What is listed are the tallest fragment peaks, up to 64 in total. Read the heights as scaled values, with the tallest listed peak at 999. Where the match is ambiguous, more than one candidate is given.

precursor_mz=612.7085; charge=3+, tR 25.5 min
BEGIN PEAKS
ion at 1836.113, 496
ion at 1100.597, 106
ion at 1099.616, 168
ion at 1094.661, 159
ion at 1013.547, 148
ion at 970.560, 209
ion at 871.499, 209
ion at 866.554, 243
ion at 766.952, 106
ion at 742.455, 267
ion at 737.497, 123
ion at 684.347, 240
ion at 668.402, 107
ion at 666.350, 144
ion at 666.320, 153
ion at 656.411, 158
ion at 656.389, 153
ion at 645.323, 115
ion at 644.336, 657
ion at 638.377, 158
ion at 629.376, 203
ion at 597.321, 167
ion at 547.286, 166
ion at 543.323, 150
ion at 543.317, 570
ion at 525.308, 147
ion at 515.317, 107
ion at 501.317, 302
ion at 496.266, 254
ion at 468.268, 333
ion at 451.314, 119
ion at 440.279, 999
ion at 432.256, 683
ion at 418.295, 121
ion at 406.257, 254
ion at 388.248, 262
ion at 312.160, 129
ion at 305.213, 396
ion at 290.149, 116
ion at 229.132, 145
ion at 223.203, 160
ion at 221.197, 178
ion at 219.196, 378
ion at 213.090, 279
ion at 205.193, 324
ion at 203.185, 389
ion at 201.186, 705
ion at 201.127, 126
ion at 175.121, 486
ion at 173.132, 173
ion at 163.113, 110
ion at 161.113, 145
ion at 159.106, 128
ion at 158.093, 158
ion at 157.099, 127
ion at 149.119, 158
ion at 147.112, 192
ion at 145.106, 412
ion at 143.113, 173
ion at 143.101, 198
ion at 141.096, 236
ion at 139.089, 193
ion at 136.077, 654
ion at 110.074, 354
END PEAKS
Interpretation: (itraq8)-K(itraq8)EVELQAALAR - 0.99
Modified residues: an iTRAQ 8-plex tag on the N-terminus and an iTRAQ 8-plex tag on K1
Formula: C67[13C]14H142N22[15N]2O23
Calculated monoisotopic mass: 1835.1090 Da
Explained intensity: 22%
Backbone bonds with an ion: 7 of 10
Observed mass: 1835.104 Da
Order not fixed by the main ion series: A7-A10
Ion assignments:
y1-17: 158.093
y1: 175.121
y2-17: 229.132
whole tag: 305.213
y5: 501.317
y6: 629.376
b6^2: 668.402
y7: 742.455
b2: 866.554
y8: 871.499
y9: 970.560
b4: 1094.661
y10: 1099.616
p: 1836.113

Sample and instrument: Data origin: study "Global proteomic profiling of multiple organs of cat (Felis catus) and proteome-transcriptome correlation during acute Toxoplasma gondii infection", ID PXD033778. Sample: Felis catus. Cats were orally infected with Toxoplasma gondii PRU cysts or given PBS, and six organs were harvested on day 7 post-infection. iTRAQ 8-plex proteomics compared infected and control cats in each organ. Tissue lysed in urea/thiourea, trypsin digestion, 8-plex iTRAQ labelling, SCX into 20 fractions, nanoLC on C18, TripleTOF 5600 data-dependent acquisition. Sample conditions: time: 7 days post-infection. Proteins were proteolysed with trypsin. The data come from TripleTOF 5600.